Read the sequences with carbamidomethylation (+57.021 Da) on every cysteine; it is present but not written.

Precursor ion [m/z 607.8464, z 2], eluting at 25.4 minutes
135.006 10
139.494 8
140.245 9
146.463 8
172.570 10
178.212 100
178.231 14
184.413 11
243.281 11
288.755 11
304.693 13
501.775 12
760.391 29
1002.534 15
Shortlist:
1. VLK(+114.04)AQAQSQK: 60%
2. something unlisted: 40%
Identified fragments:
m/z 760.391: y7
m/z 1002.534: y8
m/z 501.775: y8^2+

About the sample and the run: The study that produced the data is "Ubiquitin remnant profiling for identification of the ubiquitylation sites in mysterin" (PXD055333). This one is from Homo sapiens. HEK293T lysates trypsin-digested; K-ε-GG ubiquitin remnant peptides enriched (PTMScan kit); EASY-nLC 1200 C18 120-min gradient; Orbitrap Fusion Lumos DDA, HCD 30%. Sample details: strain: HEK293T; material: cells; genotype: mysterin RZ finger mutant (H4509A) overexpression; extract: K-ε-GG ubiquitin remnant peptide enrichment. Proteins were cut into peptides with trypsin. Fragmentation was carried out by HCD, with Orbitrap Fusion Lumos as the instrument.